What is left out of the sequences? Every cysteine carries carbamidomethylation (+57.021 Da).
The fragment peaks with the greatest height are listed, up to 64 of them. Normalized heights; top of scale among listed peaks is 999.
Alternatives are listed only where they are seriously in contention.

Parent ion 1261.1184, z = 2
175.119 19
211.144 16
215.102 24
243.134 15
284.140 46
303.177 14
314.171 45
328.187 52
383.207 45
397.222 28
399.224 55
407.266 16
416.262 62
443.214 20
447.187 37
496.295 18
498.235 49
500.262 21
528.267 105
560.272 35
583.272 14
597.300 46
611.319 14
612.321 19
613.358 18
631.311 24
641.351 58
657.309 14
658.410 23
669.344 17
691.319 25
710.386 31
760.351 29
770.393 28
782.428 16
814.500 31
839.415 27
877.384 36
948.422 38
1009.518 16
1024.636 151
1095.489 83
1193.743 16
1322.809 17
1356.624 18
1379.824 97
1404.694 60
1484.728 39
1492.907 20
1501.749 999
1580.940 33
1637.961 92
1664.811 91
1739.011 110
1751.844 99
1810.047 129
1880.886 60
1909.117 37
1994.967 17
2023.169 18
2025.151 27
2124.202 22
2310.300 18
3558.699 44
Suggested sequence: DVIAELESYPPLVFAGECDQLR
Match confidence: 98%
Next best: nothing close
Modified residues: only the fixed ones; Chemical formula: C112H173N27O37S; Theoretical neutral mass: 2520.2206 Da; Share of listed intensity explained: 59%; Backbone bonds with an ion: 15 of 21; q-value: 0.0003; Protein: Phospho-2-dehydro-3-deoxyheptonate aldolase (aroH2, A0ABY3Z8L0); Taxon: Streptomyces rimosus; Measured neutral mass: 2520.222 Da
Annotated peaks: {"y(1)": 175.119, "y(3)": 416.262, "y(5)": 691.319, "y(7)": 877.384, "y(8)": 948.422, "y(9)": 1095.489, "y(12)": 1404.694, "y(13)": 1501.749, "y(14)": 1664.811, "y(15)": 1751.844, "y(16)": 1880.886, "b(2)": 215.102, "b(3)": 328.187, "b(4)": 399.224, "b(5)": 528.267, "b(6)": 641.351, "b(7)": 770.393, "y(13)-NH3": 1484.728, "b(8)-H2O": 839.415, "a(6)": 613.358, "int PL": 211.144, "int EL": 243.134, "int IAE": 314.171, "int PPLV": 407.266, "int AELE": 443.214}

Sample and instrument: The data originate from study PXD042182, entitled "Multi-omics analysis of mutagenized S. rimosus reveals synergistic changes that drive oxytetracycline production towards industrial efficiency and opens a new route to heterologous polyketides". Origin (species): Streptomyces rimosus subsp. rimosus. Sample details: material: cells. The digest was prepared with trypsin. Run on Q Exactive HF. Charge deconvolution was applied to those fragments whose charge was readable.